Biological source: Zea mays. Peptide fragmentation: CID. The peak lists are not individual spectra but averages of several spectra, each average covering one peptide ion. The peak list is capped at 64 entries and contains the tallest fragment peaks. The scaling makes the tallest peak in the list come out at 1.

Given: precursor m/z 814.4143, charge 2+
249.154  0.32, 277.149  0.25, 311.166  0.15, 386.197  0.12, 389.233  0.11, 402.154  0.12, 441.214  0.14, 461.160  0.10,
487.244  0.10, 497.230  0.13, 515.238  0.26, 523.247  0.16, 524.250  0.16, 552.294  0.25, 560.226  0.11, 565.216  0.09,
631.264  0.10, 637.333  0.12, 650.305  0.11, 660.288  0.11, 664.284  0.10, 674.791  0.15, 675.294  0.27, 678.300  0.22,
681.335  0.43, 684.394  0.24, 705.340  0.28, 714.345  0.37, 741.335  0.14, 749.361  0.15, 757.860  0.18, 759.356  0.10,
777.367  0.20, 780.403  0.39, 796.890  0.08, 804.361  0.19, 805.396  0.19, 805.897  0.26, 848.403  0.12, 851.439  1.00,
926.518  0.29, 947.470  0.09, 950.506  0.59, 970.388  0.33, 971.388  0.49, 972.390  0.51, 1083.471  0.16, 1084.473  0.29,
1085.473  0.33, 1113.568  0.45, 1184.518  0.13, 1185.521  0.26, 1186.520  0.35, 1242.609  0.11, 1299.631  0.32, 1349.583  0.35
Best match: LSQGEYVAVEYLEK
How sure: 99%
Calculated mass: 1626.8141 Da
Backbone bonds with an ion: 11 of 13
Stretches of unproven order: L12-K14
Annotation: y3+ = 389.23, y4+ = 552.29, y5+ = 681.34, y6+ = 780.40, y7+ = 851.44, y8+ = 950.51, y9+ = 1113.57, y10+ = 1242.61, y11+ = 1299.63, y12++ = 714.35, y13++ = 757.86, b4+ = 386.20, b5+ = 515.24, b6+ = 678.30, b7+ = 777.37, b8+ = 848.40, b9+ = 947.47, y12-H2O++ = 705.34, b3-H2O+ = 311.17, b5-H2O+ = 497.23, b6-H2O+ = 660.29, b7-H2O+ = 759.36, a5+ = 487.24, a6+ = 650.31, a7+ = 749.36, precursor-H2O++ = 805.40, precursor-NH3++ = 805.90, internal YL-CO = 249.15, internal YL = 277.15, internal SQGE = 402.15